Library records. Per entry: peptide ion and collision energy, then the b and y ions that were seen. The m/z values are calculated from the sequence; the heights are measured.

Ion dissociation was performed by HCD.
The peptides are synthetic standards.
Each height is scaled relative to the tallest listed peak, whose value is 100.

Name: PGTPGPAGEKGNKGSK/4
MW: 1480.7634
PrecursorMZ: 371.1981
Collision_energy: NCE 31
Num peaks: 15
147.1128 30 y1
155.0815 75 b2
234.1448 24 y2
256.1292 89 b3
291.1663 37 y3
359.7140 17 y7(2+)
409.5544 12 y13(3+)
410.2034 80 b5
419.2613 17 y4
452.7460 57 y9(2+)
488.2645 100 y10(2+)
536.7909 15 y11(2+)
565.3016 20 y12(2+)
590.3256 55 y6
718.4206 29 y7

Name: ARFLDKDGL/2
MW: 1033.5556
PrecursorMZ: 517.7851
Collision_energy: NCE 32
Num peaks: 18
132.1019 18 y1
189.1234 24 y2
228.1455 12 b2
304.1503 8 y3
366.2136 4 b6(2+)
375.2139 10 b3
423.7271 99 b7(2+)
432.2453 13 y4
452.2378 55 b8(2+)
482.2665 2 y8(2+)
488.2980 26 b4
547.2722 10 y5
603.3250 100 b5
660.3563 4 y6
731.4199 45 b6
807.4247 9 y7
846.4468 26 b7
903.4683 7 b8

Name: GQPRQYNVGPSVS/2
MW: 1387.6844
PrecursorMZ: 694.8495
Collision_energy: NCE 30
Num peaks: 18
186.0873 36 b2
205.1183 12 y2
389.2031 42 y4
439.2412 7 b4
446.2245 39 y5
472.2408 11 b8(2+)
500.7516 18 b9(2+)
545.2930 8 y6
592.7940 19 b11(2+)
602.3094 12 y11(2+)
642.3282 14 b12(2+)
659.3359 14 y7
730.3631 15 b6
844.4060 35 b7
943.4744 100 b8
1000.4959 94 b9
1184.5807 15 b11
1203.6117 36 y11

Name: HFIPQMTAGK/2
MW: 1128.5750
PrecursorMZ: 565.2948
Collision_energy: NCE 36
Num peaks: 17
147.1128 12 y1
204.1343 31 y2
275.1714 19 y3
285.1346 100 b2
312.1686 4 b5(2+)
366.6891 2 y7(2+)
376.2191 21 y4
398.2187 36 b3
428.2127 2 b7(2+)
495.2714 2 b4
507.2596 19 y5
623.3300 16 b5
635.3181 6 y6
732.3709 71 y7
754.3705 5 b6
845.4550 21 y8
992.5234 9 y9

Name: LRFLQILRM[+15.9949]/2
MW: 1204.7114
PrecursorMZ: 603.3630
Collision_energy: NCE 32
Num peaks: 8
166.0532 40 y1
270.1924 20 b2
520.8400 80 b8(2+)
530.3449 100 b4
658.4035 40 b5
771.4875 60 b6
884.5717 40 b7
936.5335 40 y7

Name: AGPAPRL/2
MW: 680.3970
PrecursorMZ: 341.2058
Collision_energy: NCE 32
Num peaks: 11
129.0659 10 b2
132.1019 8 y1
226.1186 8 b3
277.1765 30 y5(2+)
288.2030 2 y2
305.6872 7 y6(2+)
385.2558 100 y3
456.2929 94 y4
550.3096 14 b6
553.3456 32 y5
610.3671 27 y6

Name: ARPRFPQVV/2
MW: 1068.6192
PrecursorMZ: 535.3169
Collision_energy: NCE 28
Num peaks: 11
118.0863 16 y1
217.1547 13 y2
228.1455 22 b2
363.2139 14 b6(2+)
421.7478 7 y7(2+)
427.2432 13 b7(2+)
442.2660 11 y4
476.7774 17 b8(2+)
589.3344 10 y5
628.3678 12 b5
842.4883 100 y7